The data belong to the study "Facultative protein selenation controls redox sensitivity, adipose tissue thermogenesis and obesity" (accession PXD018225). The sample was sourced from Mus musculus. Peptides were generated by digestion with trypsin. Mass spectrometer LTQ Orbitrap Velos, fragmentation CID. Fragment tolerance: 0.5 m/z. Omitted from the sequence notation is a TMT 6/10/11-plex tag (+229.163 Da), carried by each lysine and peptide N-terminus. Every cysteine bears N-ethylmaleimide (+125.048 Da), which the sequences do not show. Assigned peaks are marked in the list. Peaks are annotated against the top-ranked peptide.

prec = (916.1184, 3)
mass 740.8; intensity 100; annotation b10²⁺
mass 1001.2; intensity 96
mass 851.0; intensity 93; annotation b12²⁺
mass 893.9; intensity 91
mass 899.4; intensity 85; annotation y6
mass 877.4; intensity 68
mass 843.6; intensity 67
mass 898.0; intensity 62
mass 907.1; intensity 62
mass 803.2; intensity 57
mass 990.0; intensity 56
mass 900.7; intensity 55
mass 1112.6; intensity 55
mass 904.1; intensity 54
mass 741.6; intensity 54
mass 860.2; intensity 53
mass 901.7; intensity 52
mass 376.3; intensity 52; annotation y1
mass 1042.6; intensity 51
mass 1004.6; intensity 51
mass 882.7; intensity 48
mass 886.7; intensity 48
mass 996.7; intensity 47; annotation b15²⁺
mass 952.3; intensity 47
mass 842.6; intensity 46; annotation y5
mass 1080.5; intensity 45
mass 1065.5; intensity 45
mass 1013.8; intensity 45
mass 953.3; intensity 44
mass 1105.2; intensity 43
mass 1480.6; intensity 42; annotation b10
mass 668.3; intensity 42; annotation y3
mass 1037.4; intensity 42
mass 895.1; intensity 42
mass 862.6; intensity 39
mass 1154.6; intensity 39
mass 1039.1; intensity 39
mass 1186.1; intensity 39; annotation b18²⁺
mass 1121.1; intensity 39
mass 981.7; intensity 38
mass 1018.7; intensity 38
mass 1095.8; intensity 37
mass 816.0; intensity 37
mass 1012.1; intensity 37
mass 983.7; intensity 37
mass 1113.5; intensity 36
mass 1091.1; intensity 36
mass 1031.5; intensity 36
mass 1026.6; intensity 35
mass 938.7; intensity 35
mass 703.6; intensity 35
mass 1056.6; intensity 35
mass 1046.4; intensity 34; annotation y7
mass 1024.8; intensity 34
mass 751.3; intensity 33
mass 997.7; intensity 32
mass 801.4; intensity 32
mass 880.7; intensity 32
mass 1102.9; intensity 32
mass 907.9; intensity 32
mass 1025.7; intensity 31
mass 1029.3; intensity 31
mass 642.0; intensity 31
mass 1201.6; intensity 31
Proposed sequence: SLPMGCYFNIYGFGSSYEK [0.90]
Calculated mass: 2745.3224 Da
Explained intensity: 19%
Cleavages seen: 7 of 18
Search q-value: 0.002
Neutral mass: 2745.333 Da
Order taken from the database: S1-I10, Y11-G12, Y17-E18